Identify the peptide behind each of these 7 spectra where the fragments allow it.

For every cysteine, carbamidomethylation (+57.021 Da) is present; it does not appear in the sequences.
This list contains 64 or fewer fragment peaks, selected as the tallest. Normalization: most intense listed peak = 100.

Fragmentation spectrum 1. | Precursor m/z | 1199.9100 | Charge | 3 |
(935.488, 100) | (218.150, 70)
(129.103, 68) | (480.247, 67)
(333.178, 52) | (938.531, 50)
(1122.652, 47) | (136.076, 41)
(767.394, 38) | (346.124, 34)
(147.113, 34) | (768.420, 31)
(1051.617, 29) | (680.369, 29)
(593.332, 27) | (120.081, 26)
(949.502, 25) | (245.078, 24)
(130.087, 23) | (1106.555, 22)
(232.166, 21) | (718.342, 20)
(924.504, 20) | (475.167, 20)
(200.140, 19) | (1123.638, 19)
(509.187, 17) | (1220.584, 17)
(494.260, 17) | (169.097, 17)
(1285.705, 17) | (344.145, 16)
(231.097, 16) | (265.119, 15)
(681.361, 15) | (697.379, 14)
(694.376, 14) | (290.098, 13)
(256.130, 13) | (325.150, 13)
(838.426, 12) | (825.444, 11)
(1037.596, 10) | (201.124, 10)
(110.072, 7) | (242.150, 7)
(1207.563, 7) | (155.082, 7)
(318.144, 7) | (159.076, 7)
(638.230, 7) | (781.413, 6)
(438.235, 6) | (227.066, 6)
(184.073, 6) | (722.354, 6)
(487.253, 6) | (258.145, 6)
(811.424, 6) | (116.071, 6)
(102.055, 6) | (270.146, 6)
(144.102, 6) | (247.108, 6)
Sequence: KASE[+14.0157]GPLAGILAYTEDEVVSSDMNGNPASSIFDAK [85%]
Intensity explained: 81%
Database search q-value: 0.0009
Source protein: Glyceraldehyde-3-phosphate dehydrogenase (gpd-1, P54118)
Observed mass: 3596.708 Da
Assigned peaks: 147.11 y(1), 218.15 y(2), 333.18 y(3), 480.25 y(4), 593.33 y(5), 680.37 y(6), 767.39 y(7), 838.43 y(8), 935.49 y(9), 1106.56 y(11), 1220.58 y(12), 200.14 b(2), 487.25 b(5), 697.38 b(7), 768.42 b(8), 825.44 b(9), 938.53 b(10), 1051.62 b(11), 1122.65 b(12), 1285.71 b(13), 129.10 y(1)-H2O, 130.09 y(1)-NH3, 201.12 y(2)-NH3, 270.15 b(3)-NH3, 155.08 int GP, 159.08 int AS, 169.10 int PA, 227.07 int ED-H2O, 231.10 int SE[+14.0157], 242.15 int LAG, 245.08 int ED, 247.11 int YT-H2O, 256.13 int PAS, 265.12 int YT, 290.10 int SSD, 344.15 int DEV, 346.12 int TED, 475.17 int TEDE, 509.19 int YTED, 102.06 immonium E, 120.08 immonium F, 136.08 immonium Y

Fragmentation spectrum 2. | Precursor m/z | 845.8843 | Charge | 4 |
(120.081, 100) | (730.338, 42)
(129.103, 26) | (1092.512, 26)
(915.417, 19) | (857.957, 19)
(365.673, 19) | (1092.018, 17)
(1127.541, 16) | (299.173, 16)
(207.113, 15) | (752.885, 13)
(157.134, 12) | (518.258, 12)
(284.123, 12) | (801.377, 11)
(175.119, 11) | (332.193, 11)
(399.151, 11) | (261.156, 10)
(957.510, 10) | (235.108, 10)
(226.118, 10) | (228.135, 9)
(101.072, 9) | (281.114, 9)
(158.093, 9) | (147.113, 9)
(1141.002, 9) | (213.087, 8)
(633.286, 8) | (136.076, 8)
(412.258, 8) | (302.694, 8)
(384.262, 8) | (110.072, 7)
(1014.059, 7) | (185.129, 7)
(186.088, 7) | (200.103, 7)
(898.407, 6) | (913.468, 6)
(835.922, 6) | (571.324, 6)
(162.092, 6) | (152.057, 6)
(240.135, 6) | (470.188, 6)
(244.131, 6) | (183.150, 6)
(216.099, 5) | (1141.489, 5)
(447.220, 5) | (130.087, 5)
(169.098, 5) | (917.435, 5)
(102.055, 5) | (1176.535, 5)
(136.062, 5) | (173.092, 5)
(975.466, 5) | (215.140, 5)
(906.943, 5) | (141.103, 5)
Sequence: FSS[+79.9663]QLSNRPSAERLDYFSDAINAPDADANK isolated at M+1 [35%]; else FSSQLS[+79.9663]NRPSAERLDYFSDAINAPDADANK isolated at M+1 [25%]; else FSSQLSNRPS[+79.9663]AERLDYFSDAINAPDADANK isolated at M+1 [20%]
The peaks do not settle the modification site.
Source protein: WD repeat containing protein 48 (NCU01569, Q1K4X0)
Observed mass: 3379.508 Da (M+1 peak)
Assigned peaks under the best match: 147.11 y(1), 261.16 y(2), 332.19 y(3), 447.22 y(4), 518.26 y(5), 633.29 y(6), 730.34 y(7), 365.67 y(7)^2+, 801.38 y(8), 915.42 y(9), 235.11 b(2), 1141.00 b(19)^2+, 129.10 y(1)-H2O, 130.09 y(1)-NH3, 244.13 y(2)-NH3, 835.92 b(15)-H3PO4^2+, 1092.02 b(19)-H3PO4^2+, 1127.54 b(20)-H3PO4^2+, 207.11 a(2), 141.10 int AP-CO, 157.13 int AI-CO, 158.09 int NA-CO, 169.10 int AP, 185.13 int AI, 186.09 int NA, 213.09 int PD, 228.14 int IN, 284.12 int APD, 299.17 int AIN, 399.15 int PDAD, 470.19 int PDADA, 101.07 immonium Q, 102.06 immonium E, 120.08 immonium F, 136.08 immonium Y, 1092.51 b(19)-H3PO4^2+ iso1

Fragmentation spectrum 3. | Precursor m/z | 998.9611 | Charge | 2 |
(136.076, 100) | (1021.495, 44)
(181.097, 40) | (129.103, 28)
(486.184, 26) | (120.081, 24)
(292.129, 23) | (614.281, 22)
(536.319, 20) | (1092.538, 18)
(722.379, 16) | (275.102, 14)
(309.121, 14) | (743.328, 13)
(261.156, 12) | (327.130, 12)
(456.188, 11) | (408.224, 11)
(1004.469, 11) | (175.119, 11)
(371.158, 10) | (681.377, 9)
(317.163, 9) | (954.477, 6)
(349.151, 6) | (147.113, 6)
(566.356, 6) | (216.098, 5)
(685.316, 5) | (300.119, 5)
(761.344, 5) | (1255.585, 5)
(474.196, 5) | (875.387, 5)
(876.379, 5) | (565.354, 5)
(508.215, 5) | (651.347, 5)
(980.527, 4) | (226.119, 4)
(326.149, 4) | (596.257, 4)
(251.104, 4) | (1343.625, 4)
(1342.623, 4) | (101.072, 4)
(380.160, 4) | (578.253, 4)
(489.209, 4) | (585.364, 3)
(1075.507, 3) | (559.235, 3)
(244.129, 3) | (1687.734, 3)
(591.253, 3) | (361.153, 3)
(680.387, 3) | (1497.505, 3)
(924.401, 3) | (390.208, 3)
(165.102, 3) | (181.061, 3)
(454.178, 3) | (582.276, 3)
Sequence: YQGGTFSYAPSDADKFNK isolated at M+1 [99%]
Intensity explained: 66%
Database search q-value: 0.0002
Source protein: Small ribosomal subunit protein mS46 (rsm28, Q7SG49)
Observed mass: 1995.908 Da (M+1 peak)
Assigned peaks: 147.11 y(1), 261.16 y(2), 408.22 y(3), 536.32 y(4), 651.35 y(5), 722.38 y(6), 1021.50 y(9), 1092.54 y(10), 1255.59 y(11), 1342.62 y(12), 292.13 b(2), 349.15 b(3), 129.10 y(1)-H2O, 244.13 y(2)-NH3, 1004.47 y(9)-NH3, 1075.51 y(10)-NH3, 275.10 b(2)-NH3, 489.21 b(5)-H2O, 216.10 int GGT, 251.10 int SY, 300.12 int PSD, 371.16 int APSD, 486.18 int PSDAD, 614.28 int PSDADK, 101.07 immonium Q, 120.08 immonium F, 136.08 immonium Y, 1343.63 y(12) iso1

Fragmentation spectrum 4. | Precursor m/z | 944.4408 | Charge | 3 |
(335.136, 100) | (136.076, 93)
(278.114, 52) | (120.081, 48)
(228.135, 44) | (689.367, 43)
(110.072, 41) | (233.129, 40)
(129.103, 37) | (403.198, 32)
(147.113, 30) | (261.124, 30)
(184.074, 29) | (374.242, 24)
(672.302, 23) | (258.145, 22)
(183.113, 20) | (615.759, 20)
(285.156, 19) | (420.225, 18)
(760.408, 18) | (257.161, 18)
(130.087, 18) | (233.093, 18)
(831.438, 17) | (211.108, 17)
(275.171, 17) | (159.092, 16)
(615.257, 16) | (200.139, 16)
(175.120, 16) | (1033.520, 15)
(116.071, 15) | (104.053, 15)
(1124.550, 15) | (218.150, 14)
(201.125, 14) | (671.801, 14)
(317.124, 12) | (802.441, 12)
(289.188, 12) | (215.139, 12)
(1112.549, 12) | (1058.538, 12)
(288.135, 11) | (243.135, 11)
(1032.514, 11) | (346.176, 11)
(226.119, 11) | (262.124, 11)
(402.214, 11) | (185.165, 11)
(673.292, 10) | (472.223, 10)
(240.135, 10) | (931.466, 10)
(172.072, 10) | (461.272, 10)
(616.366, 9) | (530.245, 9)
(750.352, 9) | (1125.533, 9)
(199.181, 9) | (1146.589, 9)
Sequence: YNGLFGTMYSIVNEEGSHAAPMTAAAK isolated at M+1 [55%]; else YNGLFGTMYSIVN[+0.9840]EEGSHAAPMTAAAK [35%]
A deamidated peptide is hard to tell from a heavier isotope of the unmodified one.
Source protein: Mitochondrial fusion and transport protein Ugo1 (NCU07793, Q1K636)
Observed mass: 2830.301 Da (M+1 peak)
Assigned peaks under the best match: 147.11 y(1), 218.15 y(2), 289.19 y(3), 461.27 y(5), 689.37 y(7), 760.41 y(8), 831.44 y(9), 1112.55 y(12), 278.11 b(2), 335.14 b(3), 129.10 y(1)-H2O, 130.09 y(1)-NH3, 200.14 y(2)-H2O, 201.13 y(2)-NH3, 317.12 b(3)-H2O, 172.07 int NG, 240.14 int AAP, 285.16 int NGL, 472.22 int PMTAA, 104.05 immonium M, 110.07 immonium H, 120.08 immonium F, 136.08 immonium Y

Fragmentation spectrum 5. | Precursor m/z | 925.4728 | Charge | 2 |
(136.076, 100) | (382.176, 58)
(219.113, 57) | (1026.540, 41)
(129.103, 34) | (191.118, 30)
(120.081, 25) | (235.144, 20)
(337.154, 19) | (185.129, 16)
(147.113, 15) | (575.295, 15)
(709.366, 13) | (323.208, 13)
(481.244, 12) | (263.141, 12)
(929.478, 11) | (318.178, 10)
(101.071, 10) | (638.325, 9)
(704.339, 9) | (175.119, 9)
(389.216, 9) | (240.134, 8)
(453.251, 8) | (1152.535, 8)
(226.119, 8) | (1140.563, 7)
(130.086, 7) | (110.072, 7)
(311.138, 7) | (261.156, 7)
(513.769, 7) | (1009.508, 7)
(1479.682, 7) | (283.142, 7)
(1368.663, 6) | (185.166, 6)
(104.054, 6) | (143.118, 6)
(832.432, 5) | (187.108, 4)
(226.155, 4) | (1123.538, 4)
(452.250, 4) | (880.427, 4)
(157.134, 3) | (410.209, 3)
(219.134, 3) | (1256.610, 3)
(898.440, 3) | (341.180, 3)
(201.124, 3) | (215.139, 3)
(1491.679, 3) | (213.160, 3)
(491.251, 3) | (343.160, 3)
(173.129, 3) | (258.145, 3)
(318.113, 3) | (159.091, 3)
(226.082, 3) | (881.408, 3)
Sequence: AFYVLDNPPKEWAGNK isolated at M+1 [98%]
Intensity explained: 78%
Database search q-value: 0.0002
Source protein: NADH-cytochrome b5 reductase 2 (mcr-1, Q7SFY2)
Observed mass: 1848.931 Da (M+1 peak)
Assigned peaks: 147.11 y(1), 261.16 y(2), 318.18 y(3), 389.22 y(4), 575.30 y(5), 704.34 y(6), 832.43 y(7), 929.48 y(8), 1026.54 y(9), 513.77 y(9)^2+, 219.11 b(2), 382.18 b(3), 481.24 b(4), 709.37 b(6), 129.10 y(1)-H2O, 130.09 y(1)-NH3, 1009.51 y(9)-NH3, 1123.54 y(10)-NH3, 191.12 a(2), 453.25 a(4), 185.17 int VL-CO, 213.16 int VL, 226.16 int PK, 235.14 int YV-CO, 240.13 int KE-H2O, 258.15 int KE, 263.14 int YV, 283.14 int FY-CO, 311.14 int FY, 323.21 int PPK, 343.16 int LDN, 410.21 int FYV, 452.25 int PPKE, 491.25 int YVLD, 120.08 immonium F, 136.08 immonium Y, 159.09 immonium W

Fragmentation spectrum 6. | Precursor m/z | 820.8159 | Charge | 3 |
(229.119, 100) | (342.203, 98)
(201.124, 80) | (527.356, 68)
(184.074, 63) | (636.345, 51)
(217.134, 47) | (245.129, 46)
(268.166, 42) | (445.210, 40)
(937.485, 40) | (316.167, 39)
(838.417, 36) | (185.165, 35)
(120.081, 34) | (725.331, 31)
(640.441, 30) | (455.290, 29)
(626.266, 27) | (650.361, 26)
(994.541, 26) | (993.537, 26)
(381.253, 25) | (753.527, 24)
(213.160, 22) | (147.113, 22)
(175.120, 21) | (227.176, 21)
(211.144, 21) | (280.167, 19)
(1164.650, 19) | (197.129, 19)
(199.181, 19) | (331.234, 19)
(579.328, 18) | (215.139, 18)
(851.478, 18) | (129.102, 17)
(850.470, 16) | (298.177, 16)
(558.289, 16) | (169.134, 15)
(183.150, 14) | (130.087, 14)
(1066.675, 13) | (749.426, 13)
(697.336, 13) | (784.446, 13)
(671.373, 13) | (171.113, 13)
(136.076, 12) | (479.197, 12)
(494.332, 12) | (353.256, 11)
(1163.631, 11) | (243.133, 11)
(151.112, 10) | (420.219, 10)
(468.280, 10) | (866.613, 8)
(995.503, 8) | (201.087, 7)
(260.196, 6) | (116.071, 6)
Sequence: LVPFSM[+15.9949]FVIVPFAELLLPVALK isolated at M+1 [98%]
Intensity explained: 38%
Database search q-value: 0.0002
Source protein: MRS7 family protein (NCU03217, Q7SGV2)
Observed mass: 2459.426 Da (M+1 peak)
Assigned peaks: 147.11 y(1), 260.20 y(2), 331.23 y(3), 527.36 y(5), 640.44 y(6), 753.53 y(7), 866.61 y(8), 213.16 b(2), 838.42 b(7), 937.49 b(8), 129.10 y(1)-H2O, 130.09 y(1)-NH3, 185.17 a(2), 268.17 int PVA, 316.17 int PFA, 381.25 int LPVA, 445.21 int PFAE, 479.20 int PFSM[+15.9949], 558.29 int PFAEL, 626.27 int PFSM[+15.9949]F, 671.37 int PFAELL, 725.33 int PFSM[+15.9949]FV, 120.08 immonium F

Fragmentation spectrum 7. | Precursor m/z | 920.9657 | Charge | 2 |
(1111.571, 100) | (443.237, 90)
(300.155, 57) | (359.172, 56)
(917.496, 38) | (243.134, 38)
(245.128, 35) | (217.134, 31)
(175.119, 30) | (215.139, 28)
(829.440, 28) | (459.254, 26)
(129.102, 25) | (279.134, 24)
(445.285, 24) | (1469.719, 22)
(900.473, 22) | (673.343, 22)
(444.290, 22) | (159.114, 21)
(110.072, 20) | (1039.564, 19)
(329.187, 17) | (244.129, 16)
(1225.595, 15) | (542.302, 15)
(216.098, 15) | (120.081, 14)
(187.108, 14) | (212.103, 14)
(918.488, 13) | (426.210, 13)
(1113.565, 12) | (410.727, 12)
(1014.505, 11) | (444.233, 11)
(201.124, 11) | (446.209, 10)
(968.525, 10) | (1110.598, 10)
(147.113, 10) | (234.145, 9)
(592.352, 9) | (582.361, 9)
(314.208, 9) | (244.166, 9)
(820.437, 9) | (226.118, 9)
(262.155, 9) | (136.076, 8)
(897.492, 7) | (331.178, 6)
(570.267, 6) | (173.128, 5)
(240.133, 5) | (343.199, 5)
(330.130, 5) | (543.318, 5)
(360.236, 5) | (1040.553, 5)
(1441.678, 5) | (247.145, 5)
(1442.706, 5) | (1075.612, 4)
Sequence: LEGAPFNPNAGVMVPNGR isolated at M+1 [99%]
Intensity explained: 56%
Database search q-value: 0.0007
Source protein: SOM1 protein (NCU05791, V5IKI4)
Observed mass: 1839.917 Da (M+1 peak)
Assigned peaks: 175.12 y(1), 443.24 y(4), 542.30 y(5), 673.34 y(6), 829.44 y(8), 900.47 y(9), 1014.51 y(10), 1111.57 y(11), 1225.60 y(12), 1469.72 y(14), 243.13 b(2), 300.16 b(3), 426.21 y(4)-NH3, 215.14 a(2), 212.10 int NP, 217.13 int PF-CO, 226.12 int GAP, 245.13 int PF, 359.17 int PFN, 570.27 int PFNPN, 120.08 immonium F

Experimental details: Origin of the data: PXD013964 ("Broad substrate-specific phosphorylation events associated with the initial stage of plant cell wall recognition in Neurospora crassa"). Origin (species): Neurospora crassa. Proteins were proteolysed with trypsin. MS instrument: Q Exactive.